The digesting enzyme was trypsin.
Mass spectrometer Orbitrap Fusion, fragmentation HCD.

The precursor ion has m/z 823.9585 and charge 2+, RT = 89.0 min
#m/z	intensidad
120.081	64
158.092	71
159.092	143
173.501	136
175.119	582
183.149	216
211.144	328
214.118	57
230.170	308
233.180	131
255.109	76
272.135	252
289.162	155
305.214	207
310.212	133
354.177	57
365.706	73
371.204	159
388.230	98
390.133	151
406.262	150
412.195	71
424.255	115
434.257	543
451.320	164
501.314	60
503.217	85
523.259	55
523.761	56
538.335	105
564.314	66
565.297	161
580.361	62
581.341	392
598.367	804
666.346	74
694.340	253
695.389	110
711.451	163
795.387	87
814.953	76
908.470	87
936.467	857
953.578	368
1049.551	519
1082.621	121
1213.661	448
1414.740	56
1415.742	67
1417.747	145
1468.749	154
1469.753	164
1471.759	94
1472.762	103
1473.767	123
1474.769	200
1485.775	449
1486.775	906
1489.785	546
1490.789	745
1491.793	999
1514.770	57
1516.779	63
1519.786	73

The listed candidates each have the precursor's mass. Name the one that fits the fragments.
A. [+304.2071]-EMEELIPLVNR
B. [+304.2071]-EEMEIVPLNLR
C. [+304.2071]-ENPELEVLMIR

(A)
Matched b and y fragment ions: 14 for A, 7 for B and 3 for C.

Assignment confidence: 99%
Annotation: 175.119 is y1 | 289.162 is y2 | 388.230 is y3 | 501.314 is y4 | 598.367 is y5 | 711.451 is y6 | 953.578 is y8 | 1082.621 is y9 | 1213.661 is y10 | 434.257 is b1 | 565.297 is b2 | 694.340 is b3 | 936.467 is b5 | 1049.551 is b6 | 158.092 is y1-NH3 | 272.135 is y2-NH3 | 371.204 is y3-NH3 | 581.341 is y5-NH3 | 406.262 is a1 | 666.346 is a3 | 908.470 is a5 | 814.953 is precursor-H2O^2 | 183.149 is int(IP-CO) | 211.144 is int(IP) | 214.118 is int(VN) | 310.212 is int(PLV) | 390.133 is int(MEE) | 424.255 is int(PLVN) | 503.217 is int(MEEL) | 305.214 is intact tag